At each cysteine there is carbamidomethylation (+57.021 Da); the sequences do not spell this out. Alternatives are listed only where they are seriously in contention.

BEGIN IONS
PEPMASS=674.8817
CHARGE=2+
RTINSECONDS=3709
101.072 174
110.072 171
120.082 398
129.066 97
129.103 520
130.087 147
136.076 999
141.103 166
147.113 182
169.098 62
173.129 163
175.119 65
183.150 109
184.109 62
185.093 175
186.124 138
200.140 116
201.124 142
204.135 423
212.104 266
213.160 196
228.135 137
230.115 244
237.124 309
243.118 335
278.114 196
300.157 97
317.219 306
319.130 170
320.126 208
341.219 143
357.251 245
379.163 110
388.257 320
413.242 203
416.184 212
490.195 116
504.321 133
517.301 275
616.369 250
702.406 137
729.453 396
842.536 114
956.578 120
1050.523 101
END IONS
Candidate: no reliable match

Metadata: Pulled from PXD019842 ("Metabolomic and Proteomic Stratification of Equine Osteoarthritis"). Sample species: Equus caballus. Conditions of this sample: material: synovial fluid; extract: ProteoMiner depleted. For digestion, trypsin was used. Instrument | Q Exactive.